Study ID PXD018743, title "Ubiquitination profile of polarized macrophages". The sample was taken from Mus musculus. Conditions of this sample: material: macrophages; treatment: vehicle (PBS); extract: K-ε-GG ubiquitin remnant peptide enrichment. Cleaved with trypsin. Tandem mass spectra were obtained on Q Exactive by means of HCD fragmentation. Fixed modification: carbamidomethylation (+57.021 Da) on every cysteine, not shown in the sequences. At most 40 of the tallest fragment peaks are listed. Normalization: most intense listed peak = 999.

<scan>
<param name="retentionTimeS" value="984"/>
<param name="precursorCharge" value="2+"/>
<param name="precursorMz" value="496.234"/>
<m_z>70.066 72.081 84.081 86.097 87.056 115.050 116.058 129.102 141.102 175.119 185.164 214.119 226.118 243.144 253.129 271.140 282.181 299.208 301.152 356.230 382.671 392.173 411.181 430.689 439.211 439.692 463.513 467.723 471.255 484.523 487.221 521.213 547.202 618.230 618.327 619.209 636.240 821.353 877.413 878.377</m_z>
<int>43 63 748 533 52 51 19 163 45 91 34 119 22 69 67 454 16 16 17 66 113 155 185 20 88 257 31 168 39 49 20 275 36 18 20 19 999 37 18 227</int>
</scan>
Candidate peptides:
1. LK(+114.04)DEGCR 0.99
Modified residues: a diglycine remnant of ubiquitin on K2; Calculated mass: 990.4553 Da; Explained intensity: 49%; Source protein: Dual specificity protein phosphatase 6 (Dusp6, Q9DBB1); Position in protein: 122-128
What each peak is:
175.119 → y1
392.173 → y3
521.213 → y4
636.240 → y5
878.377 → y6
439.692 → y6^2+
356.230 → b2
471.255 → b3
618.230 → y5-H2O
619.209 → y5-NH3
430.689 → y6-H2O^2+
86.097 → immonium L/I